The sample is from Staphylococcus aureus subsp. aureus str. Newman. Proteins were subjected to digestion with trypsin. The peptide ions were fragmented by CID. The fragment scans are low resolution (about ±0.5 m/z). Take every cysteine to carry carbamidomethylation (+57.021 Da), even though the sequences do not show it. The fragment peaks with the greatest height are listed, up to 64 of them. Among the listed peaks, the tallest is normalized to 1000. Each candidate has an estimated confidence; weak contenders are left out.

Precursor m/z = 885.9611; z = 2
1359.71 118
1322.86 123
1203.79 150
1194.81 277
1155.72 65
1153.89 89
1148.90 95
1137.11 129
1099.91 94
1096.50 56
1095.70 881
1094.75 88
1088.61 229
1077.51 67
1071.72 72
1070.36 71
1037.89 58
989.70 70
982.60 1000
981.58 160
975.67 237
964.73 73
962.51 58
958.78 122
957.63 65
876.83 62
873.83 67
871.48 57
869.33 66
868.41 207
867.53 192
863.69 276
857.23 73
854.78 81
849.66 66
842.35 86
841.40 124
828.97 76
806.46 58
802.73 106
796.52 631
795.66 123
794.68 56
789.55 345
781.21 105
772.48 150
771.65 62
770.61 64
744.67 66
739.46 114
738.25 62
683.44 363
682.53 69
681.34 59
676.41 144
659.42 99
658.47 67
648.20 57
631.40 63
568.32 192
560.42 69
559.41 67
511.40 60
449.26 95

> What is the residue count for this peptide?
Number of residues: 15.

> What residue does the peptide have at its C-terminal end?
Lysine, written K.

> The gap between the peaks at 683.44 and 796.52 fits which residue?
The residue matching the gap of 113.08 is leucine or isoleucine (L/I), residue mass 113.08.

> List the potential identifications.
LGYDQVLWLDGVEQK(+8)
Posterior probability: 0.99
Also possible: none close

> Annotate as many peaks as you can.
449.26,b4
511.40,y4
559.41,b5-H2O
560.42,b5-NH3
568.32,y5
658.47,b6-H2O
659.42,b6-NH3
676.41,b6
683.44,y6
772.48,b7-NH3
789.55,b7
796.52,y7
957.63,b8-H2O
964.73,y8-H2O
975.67,b8
982.60,y8
1071.72,b9-NH3
1088.61,b9
1095.70,y9
1194.81,y10
1203.79,b10
1322.86,y11
1359.71,b12

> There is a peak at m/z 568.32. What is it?
m/z 568.32 is labelled y5, which refers to the last 5 residues (GVEQK), charge 1+.

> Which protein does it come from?
Probable branched-chain-amino-acid aminotransferase (ilvE, P63512), residues 214 to 228.

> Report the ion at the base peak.
The peak at m/z 982.60 is y8: the last 8 residues (WLDGVEQK), charge 1+.